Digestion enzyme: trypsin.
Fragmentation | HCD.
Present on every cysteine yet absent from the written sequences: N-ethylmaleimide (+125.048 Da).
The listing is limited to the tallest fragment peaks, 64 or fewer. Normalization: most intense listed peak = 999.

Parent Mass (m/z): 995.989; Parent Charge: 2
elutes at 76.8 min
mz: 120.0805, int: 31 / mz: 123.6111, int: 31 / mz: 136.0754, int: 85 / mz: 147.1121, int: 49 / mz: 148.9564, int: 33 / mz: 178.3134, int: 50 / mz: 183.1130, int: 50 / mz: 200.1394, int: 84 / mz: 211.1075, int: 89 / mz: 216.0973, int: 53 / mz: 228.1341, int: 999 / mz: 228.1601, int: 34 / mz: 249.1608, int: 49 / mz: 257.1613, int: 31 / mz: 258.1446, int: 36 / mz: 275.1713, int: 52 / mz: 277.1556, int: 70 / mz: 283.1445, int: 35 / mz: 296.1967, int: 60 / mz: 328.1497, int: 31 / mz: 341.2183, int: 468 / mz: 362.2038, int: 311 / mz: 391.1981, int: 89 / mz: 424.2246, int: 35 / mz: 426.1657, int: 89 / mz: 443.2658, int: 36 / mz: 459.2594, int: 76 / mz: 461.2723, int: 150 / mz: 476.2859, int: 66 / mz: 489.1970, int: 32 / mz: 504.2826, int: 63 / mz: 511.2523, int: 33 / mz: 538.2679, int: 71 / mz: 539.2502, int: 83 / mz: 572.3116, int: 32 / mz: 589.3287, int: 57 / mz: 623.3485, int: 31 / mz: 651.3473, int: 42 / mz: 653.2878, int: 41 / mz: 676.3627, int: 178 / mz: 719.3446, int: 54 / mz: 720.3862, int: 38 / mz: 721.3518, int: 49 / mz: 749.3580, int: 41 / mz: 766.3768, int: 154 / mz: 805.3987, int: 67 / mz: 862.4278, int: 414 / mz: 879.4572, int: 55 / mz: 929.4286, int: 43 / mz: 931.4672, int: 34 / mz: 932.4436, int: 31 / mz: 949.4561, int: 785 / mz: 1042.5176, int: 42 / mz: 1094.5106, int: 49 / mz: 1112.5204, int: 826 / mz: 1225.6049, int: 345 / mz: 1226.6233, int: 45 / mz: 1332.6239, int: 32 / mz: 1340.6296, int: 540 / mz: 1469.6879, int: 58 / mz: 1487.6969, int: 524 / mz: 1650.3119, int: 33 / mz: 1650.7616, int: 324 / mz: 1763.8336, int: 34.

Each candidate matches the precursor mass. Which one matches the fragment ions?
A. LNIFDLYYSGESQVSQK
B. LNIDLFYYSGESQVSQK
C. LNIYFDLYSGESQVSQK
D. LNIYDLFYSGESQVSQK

Candidate C.

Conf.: secure
Ion assignments: {"immonium F": 120.0805, "immonium Y": 136.0754, "y1": 147.1121, "a2": 200.1394, "b2-17": 211.1075, "internal SQ": 216.0973, "b2": 228.1341, "internal IY-28": 249.1608, "y2-18": 257.1613, "y2-17": 258.1446, "y2": 275.1713, "internal IY": 277.1556, "b3": 341.2183, "y3": 362.2038, "internal NIY": 391.1981, "internal IYF": 424.2246, "internal YFD": 426.1657, "y4-18": 443.2658, "y4": 461.2723, "a4": 476.2859, "b4": 504.2826, "internal NIYF": 538.2679, "internal IYFD": 539.2502, "y5": 589.3287, "b5": 651.3473, "y6": 676.3627, "b6-17": 749.3580, "b6": 766.3768, "y7": 805.3987, "y8": 862.4278, "b7": 879.4572, "y9": 949.4561, "b8": 1042.5176, "y10-18": 1094.5106, "y10": 1112.5204, "y11": 1225.6049, "y12": 1340.6296, "y13-18": 1469.6879, "y13": 1487.6969, "y14": 1650.7616, "y15": 1763.8336}